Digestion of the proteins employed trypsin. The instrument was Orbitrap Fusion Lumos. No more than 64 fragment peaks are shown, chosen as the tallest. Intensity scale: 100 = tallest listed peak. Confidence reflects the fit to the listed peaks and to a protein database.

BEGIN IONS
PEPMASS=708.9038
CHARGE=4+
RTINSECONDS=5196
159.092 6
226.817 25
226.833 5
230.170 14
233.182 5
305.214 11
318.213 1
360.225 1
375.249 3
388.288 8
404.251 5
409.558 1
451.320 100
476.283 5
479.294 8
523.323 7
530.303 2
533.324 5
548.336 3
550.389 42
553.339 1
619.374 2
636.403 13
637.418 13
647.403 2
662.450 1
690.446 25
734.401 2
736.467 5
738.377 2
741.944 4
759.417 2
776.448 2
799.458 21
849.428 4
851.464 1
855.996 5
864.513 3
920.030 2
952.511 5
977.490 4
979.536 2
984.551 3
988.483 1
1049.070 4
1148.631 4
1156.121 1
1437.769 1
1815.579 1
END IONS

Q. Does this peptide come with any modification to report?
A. Yes, specifically a TMTpro tag on the N-terminus, a TMTpro tag on K8 and a TMTpro tag on K16.

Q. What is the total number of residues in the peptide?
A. 16 amino acid residues.

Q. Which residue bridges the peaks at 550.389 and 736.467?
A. gap=186.078; residue=tryptophan (W); residue mass=186.079

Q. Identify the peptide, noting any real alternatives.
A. (tmtpro)-AFLIDDAK(tmtpro)DIQEEWVK(tmtpro)
How sure: 99%

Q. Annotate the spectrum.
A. 159.092 imm(W) | 305.214 intact tag | 360.225 y3-17^2+ | 451.320 y1 | 523.323 b2 | 548.336 int. K(tmtpro)D | 550.389 y2 | 619.374 int. DAK(tmtpro) | 636.403 b3 | 734.401 int. DDAK(tmtpro) | 736.467 y3 | 741.944 b8^2+ | 799.458 b9^2+ | 855.996 b10^2+ | 864.513 b5 | 920.030 b11^2+ | 979.536 b6 | 984.551 b12^2+ | 1049.070 b13^2+

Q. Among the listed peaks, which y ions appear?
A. y1, y2 and y3.

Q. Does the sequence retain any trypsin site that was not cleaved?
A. The enzyme failed to cut after K8, giving a count of 1.

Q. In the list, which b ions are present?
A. b2, b3, b5, b6, b8, b9, b10, b11, b12 and b13.